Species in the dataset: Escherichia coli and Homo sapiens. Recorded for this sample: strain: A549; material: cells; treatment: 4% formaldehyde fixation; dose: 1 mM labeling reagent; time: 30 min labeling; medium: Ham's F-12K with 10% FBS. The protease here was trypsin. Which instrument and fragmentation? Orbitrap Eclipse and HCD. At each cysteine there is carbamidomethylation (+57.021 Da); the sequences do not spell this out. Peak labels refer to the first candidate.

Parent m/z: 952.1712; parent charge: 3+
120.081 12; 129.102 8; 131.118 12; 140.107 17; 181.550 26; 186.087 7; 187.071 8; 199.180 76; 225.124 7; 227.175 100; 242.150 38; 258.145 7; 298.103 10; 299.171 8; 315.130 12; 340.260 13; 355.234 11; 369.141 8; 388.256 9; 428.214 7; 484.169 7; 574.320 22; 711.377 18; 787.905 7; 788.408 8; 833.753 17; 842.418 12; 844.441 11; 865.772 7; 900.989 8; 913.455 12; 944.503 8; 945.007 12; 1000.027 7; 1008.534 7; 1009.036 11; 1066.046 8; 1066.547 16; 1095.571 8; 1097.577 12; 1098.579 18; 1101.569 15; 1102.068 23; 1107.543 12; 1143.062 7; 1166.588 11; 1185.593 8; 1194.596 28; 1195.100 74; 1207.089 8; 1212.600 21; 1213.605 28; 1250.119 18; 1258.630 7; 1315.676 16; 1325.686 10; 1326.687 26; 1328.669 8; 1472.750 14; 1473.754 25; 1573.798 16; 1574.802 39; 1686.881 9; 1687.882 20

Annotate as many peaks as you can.
388.26  y(3)
574.32  y(5)
711.38  y(6)
842.42  y(7)
913.46  y(8)
1097.58  y(9)
1212.60  y(10)
1325.69  y(11)
1472.75  y(12)
1573.80  y(13)
1686.88  y(14)
227.18  b(2)
340.26  b(3)
129.10  y(1)-H2O
258.15  y(2)-NH3
1194.60  y(10)-H2O
1185.59  y(21)-NH3(2+)
199.18  a(2)
299.17  internal-LQG
315.13  internal-QGE
355.23  internal-LLQ
428.21  internal-LQGE
120.08  imm. F
1213.61  y(10)+i
1473.75  y(12)+i

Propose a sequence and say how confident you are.
LLLQGEADQSLLTFIDK(+56.03)AMHGELQK, probability 90%

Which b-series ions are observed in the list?
b2 and b3.

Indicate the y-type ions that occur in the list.
y3, y5, y6, y7, y8, y9, y10, y11, y12, y13 and y14.

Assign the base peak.
Identity of m/z 227.175: b(2) - the first 2 residues (LL), charge 1+.

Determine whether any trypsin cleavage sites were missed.
There are none.